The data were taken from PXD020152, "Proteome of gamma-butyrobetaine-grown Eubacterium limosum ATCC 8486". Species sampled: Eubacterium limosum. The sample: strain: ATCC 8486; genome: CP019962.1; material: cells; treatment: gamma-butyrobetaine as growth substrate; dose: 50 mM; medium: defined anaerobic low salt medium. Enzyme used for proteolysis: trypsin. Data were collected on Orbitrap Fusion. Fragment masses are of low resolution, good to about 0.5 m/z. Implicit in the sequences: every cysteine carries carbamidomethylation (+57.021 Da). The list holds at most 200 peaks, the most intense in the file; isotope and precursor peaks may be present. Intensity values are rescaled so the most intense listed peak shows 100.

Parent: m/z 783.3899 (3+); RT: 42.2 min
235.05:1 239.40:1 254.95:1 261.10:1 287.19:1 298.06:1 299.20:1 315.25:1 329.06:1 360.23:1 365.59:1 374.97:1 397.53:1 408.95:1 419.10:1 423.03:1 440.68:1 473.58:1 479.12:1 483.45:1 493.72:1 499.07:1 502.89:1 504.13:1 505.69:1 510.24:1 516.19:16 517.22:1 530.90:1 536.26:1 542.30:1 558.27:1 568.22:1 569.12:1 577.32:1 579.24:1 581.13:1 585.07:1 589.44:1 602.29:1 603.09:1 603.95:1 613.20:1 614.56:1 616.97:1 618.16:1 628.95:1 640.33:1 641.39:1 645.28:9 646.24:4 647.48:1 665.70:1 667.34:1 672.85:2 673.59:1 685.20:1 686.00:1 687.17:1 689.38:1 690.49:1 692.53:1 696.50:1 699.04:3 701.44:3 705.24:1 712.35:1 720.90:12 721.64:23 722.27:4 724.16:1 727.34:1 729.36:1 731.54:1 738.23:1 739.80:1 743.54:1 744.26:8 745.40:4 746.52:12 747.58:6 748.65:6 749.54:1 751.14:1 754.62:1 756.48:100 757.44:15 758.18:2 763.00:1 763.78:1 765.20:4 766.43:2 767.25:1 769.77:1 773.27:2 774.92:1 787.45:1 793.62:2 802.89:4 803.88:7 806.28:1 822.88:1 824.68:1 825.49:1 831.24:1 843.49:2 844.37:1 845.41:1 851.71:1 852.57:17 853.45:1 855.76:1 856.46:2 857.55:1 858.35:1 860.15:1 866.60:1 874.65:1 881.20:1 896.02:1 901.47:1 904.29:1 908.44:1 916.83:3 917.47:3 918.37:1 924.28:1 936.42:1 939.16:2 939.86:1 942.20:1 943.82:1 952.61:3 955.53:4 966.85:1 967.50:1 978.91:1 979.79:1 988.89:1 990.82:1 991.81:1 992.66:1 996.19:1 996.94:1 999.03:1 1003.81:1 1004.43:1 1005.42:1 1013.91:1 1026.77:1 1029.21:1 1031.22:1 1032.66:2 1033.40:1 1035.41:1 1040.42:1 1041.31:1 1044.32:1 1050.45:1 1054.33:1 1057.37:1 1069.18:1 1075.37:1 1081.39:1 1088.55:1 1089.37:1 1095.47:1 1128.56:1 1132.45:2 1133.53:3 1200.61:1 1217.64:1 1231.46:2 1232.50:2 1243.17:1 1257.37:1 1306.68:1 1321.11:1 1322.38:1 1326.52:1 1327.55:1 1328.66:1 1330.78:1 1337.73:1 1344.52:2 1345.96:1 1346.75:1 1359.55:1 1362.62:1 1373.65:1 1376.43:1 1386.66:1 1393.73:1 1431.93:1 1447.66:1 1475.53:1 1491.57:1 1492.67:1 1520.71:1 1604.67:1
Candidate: SAEDTISDVDVVLFLVEPEDR - 99%
Chemical formula: C102H162N24O39 | Bond coverage: 5 of 20 | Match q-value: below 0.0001 | Precursor neutral mass: 2347.148 Da
Peaks accounted for: {"516.19": "y4", "517.22": "y4 isotope", "645.28": "y5", "646.24": "y5 isotope", "744.26": "y6", "745.40": "y6 isotope", "746.52": "b14 2+", "756.48": "y13-H2O 2+", "765.20": "y13 2+", "802.89": "b15 2+", "843.49": "b16-H2O 2+", "852.57": "b16 2+", "916.83": "b17 2+"}